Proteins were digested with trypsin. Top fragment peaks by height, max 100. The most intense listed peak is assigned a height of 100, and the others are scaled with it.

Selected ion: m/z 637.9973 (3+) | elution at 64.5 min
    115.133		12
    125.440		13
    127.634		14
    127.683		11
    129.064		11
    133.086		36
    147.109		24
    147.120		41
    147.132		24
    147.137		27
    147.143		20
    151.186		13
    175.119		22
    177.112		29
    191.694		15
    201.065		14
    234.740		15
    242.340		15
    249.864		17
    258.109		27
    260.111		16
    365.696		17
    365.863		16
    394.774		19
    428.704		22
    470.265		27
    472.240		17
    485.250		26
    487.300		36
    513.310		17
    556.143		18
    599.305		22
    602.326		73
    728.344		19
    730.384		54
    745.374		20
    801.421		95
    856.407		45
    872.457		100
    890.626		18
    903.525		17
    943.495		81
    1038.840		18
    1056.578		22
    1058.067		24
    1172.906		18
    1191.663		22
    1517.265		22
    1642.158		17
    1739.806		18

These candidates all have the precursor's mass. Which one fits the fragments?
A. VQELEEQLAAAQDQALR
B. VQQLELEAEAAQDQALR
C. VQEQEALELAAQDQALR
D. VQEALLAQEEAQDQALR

A, peptide VQELEEQLAAAQDQALR.

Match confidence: very high
Identified fragments:
175.119 → y1
487.300 → y4
602.326 → y5
730.384 → y6
365.696 → y6(2+)
801.421 → y7
872.457 → y8
943.495 → y9
1056.578 → y10
470.265 → b4
599.305 → b5
728.344 → b6
856.407 → b7
258.109 → internal QE